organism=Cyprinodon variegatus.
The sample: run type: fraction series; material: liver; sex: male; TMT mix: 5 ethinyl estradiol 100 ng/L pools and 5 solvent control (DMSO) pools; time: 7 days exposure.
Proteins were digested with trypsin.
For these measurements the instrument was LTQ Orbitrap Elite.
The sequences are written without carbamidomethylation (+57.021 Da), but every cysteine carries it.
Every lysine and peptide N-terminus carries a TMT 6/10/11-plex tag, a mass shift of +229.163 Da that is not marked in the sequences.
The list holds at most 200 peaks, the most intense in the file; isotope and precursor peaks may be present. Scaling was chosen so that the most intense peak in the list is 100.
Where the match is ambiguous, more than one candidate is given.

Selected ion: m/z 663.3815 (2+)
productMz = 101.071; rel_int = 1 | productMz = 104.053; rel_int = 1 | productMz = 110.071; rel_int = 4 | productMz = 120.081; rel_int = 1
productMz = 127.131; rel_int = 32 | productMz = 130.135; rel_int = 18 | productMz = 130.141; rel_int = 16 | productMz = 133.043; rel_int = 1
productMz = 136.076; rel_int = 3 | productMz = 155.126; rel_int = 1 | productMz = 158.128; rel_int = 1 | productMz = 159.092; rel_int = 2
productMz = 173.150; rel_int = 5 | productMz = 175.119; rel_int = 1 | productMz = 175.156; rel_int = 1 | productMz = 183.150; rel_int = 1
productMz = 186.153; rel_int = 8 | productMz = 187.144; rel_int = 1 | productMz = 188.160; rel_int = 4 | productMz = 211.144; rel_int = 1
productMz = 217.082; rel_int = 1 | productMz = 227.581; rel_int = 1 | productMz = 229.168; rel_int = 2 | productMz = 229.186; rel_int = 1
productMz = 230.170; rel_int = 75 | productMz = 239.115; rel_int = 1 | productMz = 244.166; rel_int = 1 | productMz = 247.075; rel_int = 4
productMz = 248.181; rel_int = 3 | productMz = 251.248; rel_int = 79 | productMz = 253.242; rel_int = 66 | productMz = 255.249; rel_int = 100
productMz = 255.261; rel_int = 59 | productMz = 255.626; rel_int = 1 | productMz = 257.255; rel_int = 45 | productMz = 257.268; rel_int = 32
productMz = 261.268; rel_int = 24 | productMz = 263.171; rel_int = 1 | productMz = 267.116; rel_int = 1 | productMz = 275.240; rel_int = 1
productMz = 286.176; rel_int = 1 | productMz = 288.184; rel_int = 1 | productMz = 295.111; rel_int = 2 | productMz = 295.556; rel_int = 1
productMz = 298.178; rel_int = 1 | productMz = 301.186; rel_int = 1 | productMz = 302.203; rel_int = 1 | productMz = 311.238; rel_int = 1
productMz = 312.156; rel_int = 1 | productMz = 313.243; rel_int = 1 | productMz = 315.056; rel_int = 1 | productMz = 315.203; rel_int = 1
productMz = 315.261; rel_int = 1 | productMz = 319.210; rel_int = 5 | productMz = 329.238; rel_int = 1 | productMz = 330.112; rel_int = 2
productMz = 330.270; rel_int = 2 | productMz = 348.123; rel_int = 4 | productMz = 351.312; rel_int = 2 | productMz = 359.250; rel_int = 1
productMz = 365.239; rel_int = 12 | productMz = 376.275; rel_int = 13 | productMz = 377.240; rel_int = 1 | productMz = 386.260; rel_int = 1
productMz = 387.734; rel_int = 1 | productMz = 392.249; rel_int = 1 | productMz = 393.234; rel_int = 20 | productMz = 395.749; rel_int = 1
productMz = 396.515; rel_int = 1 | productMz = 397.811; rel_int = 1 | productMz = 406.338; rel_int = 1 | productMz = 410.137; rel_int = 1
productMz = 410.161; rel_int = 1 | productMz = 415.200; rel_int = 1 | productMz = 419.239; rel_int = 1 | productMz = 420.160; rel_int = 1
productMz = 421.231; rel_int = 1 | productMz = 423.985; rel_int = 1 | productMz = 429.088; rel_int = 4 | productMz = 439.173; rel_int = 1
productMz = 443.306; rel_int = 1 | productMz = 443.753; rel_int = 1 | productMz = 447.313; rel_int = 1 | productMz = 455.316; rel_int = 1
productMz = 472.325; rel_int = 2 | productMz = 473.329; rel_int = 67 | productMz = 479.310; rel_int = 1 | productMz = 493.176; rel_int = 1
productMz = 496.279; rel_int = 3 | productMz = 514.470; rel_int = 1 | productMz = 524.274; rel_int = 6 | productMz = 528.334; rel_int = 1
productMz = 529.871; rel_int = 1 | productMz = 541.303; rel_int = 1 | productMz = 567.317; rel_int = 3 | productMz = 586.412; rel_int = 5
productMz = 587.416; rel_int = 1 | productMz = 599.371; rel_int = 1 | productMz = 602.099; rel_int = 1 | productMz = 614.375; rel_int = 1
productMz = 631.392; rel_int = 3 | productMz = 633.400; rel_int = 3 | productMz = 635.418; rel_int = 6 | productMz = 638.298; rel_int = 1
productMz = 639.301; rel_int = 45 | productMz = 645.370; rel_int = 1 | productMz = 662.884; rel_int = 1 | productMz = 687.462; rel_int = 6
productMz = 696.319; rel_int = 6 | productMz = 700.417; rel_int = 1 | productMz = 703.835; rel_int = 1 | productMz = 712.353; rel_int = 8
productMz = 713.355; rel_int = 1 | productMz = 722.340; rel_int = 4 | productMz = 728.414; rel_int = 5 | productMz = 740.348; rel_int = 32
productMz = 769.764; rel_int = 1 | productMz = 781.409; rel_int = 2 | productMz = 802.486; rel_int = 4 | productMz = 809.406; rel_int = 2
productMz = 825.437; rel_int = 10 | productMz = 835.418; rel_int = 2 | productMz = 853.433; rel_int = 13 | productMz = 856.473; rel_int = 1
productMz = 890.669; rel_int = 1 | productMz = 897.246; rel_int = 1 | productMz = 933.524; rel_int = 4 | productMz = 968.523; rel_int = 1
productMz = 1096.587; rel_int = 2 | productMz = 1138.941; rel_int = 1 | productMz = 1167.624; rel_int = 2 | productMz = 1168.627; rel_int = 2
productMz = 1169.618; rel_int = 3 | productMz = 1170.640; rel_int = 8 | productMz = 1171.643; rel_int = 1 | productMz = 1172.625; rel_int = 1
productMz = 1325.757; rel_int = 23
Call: YMDTLPK (confidence 0.99)
Modified residues: only the fixed ones; Elemental formula: C55[13C]8H102N10[15N]2O16S; Calculated mass: 1324.7467 Da; Precursor error: +1.4 ppm; Matched intensity: 44%; Species: Cyprinodon variegatus
Interpreted peaks: 104.053 is imm. M | 127.131 is reporter ion | 130.135 is reporter ion | 130.141 is reporter ion | 136.076 is imm. Y | 230.170 is cleaved tag | 330.112 is internal-MDT-H2O | 348.123 is internal-MDT | 359.250 is y1-NH3 | 365.239 is a1 | 376.275 is y1 | 393.234 is b1 | 455.316 is y2-H2O | 473.329 is y2 | 496.279 is a2 | 524.274 is b2 | 586.412 is y3 | 587.416 is y3 isotope | 639.301 is b3 | 687.462 is y4 | 712.353 is a4 | 713.355 is a4 isotope | 722.340 is b4-H2O | 740.348 is b4 | 802.486 is y5 | 825.437 is a5 | 835.418 is b5-H2O | 853.433 is b5 | 933.524 is y6 | 1325.757 is p